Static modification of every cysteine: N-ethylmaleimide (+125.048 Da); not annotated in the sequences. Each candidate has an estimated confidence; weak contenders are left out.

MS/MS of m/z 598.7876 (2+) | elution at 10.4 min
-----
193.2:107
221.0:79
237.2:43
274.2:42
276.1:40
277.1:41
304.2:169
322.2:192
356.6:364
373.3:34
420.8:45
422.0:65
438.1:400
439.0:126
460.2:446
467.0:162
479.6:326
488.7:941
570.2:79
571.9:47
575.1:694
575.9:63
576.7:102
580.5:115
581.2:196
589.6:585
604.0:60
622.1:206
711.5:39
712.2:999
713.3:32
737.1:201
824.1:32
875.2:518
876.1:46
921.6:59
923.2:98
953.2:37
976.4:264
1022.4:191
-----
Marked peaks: y2 +VR = 274.2, y3 +V = 373.3, y4 +S = 460.2, y5 +D = 575.1, y6 +H = 712.2, y6^2 = 356.6, y7 +Y = 875.2, y7^2 = 438.1, y8 +T = 976.4, y8^2 = 488.7, y9^2 +Y = 570.2, b2 +GY = 221.0, b3 +T = 322.2, b5 +YH = 622.1, b6 +D = 737.1, b7 +S = 824.1, b8 +V = 923.2, b9 +V = 1022.4, y8-18^2 = 479.6, b4-18 = 467.0, b5-18 = 604.0, precursor-18^2 = 589.6, y6 isotope = 713.3, y7 isotope = 876.1
Proposed sequence: GYTYHDSVVR
Confidence in the match: 99%
Other candidates: none in contention
PTMs: none; Chemical formula: C53H77N15O17; Intensity explained: 84%; Order not shown by the fragments: none

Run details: Peptides were generated by digestion with trypsin. Measured on Orbitrap Fusion Lumos (CID). Fragment m/z values are accurate only to about 0.5.